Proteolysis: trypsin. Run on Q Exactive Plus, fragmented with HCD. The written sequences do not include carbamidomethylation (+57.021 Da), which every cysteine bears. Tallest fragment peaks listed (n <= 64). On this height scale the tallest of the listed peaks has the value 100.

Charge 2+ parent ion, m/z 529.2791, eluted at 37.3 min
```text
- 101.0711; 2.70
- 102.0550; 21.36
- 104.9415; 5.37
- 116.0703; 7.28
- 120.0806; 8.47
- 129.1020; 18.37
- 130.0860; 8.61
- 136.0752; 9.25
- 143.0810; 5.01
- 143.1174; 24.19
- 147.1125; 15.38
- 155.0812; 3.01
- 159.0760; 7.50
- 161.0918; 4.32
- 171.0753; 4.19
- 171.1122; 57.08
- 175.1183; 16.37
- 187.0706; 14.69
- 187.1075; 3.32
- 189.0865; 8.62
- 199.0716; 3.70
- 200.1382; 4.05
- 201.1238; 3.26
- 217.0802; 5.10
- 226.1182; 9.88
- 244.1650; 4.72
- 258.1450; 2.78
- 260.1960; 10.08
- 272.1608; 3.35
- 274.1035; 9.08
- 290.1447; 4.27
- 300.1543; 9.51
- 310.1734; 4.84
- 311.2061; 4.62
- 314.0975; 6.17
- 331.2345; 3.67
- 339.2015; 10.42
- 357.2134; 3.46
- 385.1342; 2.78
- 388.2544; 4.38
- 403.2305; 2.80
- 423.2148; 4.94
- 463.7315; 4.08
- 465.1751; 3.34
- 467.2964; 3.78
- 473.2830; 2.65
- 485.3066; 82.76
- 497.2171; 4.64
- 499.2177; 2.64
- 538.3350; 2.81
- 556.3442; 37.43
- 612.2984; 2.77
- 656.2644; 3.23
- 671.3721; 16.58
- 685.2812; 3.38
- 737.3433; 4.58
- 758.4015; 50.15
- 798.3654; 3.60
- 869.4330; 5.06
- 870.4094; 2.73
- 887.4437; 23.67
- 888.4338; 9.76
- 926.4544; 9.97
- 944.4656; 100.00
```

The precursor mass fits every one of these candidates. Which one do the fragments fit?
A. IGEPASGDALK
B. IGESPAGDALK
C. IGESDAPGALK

C, peptide IGESDAPGALK. Matching the b and y ions to the spectrum gives 10 for A, 11 for B and 13 for C.

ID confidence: firm
Peak annotations: 147.1125: y1; 260.1960: y2; 331.2345: y3; 388.2544: y4; 485.3066: y5; 556.3442: y6; 671.3721: y7; 758.4015: y8; 887.4437: y9; 944.4656: y10; 171.1122: b2; 300.1543: b3; 798.3654: b9; 129.1020: y1-H2O; 130.0860: y1-NH3; 869.4330: y9-H2O; 926.4544: y10-H2O; 463.7315: y10-H2O++; 143.1174: a2; 272.1608: a3; 155.0812: PG internal; 159.0760: GE-CO internal; 187.0706: GE internal; 189.0865: ES-CO internal; 199.0716: ES-H2O internal; 217.0802: ES internal; 226.1182: APG internal; 274.1035: GES internal; 339.2015: PGAL internal; 102.0550: imm(E)